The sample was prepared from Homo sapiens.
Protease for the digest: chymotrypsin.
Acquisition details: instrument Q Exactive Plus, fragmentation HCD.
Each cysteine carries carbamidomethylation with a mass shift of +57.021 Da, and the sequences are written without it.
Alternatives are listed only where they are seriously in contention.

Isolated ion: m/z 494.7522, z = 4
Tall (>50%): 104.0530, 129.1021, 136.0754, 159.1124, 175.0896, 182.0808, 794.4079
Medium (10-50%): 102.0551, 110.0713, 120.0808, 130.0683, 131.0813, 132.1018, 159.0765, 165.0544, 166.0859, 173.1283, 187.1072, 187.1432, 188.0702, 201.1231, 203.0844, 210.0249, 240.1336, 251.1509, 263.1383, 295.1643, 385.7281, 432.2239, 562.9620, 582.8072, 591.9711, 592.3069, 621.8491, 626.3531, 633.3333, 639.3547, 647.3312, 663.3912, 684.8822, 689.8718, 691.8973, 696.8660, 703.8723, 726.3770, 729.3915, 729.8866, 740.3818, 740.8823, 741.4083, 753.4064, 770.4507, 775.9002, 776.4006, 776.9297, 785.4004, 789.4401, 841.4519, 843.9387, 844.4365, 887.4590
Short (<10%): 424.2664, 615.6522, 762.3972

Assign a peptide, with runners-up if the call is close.
MASVETDRGVKEQLHLY
Assignment confidence: 0.99

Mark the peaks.
imm. M 104.0530
a2 175.0896
y1 182.0808
imm. Y 136.0754
y13^2+ 794.4079
imm. H 110.0713
y2 295.1643
b2 203.0844
y15^3+ 13C 592.3069
y12^2+ 729.8866
y15^3+ 591.9711
y14^2+ 13C 844.4365
imm. E 102.0551
y13-H2O^2+ 785.4004
y14^2+ 843.9387
y3 432.2239
y14^3+ 562.9620
y15^2+ 887.4590
y10^2+ 621.8491
y16^3+ 615.6522